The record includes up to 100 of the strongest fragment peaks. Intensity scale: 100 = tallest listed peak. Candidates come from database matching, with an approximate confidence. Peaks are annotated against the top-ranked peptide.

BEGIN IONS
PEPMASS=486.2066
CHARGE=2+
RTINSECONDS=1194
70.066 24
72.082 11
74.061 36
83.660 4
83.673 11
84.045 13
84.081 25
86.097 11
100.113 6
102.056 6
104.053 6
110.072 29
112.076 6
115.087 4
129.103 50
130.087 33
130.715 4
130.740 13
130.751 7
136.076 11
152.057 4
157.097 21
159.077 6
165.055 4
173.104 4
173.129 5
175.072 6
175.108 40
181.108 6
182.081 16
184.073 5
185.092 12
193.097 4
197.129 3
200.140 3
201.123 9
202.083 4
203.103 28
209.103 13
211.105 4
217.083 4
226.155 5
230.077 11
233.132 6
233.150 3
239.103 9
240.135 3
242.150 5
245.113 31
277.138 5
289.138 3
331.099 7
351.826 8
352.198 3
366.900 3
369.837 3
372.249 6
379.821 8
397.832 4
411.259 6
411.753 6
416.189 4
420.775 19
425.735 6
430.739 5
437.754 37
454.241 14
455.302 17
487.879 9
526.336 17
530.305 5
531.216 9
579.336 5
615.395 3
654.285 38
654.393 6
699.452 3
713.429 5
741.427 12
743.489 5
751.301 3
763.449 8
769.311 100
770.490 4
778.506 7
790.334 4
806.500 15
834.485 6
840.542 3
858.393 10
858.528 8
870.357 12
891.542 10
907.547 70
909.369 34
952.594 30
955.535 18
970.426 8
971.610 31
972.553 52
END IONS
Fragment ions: y1 = 182.081; y2 = 239.103; y6 = 654.285; y7 = 769.311; y8 = 870.357; b2 = 203.103; b8 = 790.334; y7-H2O = 751.301; b2-H2O = 185.092; a1 = 74.061; a2 = 175.108; DGRS internal = 416.189; Y immonium = 136.076
Candidate sequences:
- TTDGRSDGY, probability 99%
Mods: none
Precursor mass error: -0.6 ppm
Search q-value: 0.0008
From protein: Matrix metalloproteinase-9 (MMP9, P14780)
Taxon: Homo sapiens
Measured neutral mass: 970.399 Da
Residues the ladder does not order: G4-D7

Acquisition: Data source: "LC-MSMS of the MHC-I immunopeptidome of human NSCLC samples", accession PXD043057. This sample is of Homo sapiens origin. The sample: material: lung tumor tissue; clinical group: non-small cell lung carcinoma; extract: MHC class I immunoprecipitation (W6/32), eluted peptides. Proteolytic digestion was not part of the sample preparation. What were the spectra measured on? orbitrap.